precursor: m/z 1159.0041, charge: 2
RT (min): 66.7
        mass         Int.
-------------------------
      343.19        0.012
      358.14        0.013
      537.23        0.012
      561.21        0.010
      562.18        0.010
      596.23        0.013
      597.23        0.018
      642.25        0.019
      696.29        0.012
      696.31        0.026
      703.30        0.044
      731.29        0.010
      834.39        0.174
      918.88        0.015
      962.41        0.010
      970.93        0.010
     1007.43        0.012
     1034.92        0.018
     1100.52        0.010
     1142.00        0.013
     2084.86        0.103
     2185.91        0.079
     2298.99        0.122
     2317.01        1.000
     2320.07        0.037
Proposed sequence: QSYSMVDDTHYGVPFDNGATI
Estimated confidence: 90%
Not ruled out: none in contention
Modifications: none | Formula: C101H145N25O36S | Calculated mass: 2316.0005 Da | Matched intensity: 80% | Observed mass: 2315.994 Da | Cleavage: one end was not made by the enzyme | Residues the ladder does not order: Q1-M5, D7-V13, P14-G18
What each peak is: 343.19 y4-H2O, 358.14 internal DNGA, 597.23 b5, 696.31 b6, 834.39 y8, 1007.43 b18 2+, 2084.86 b19, 2185.91 b20, 2317.01 parent

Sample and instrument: The protease here was trypsin.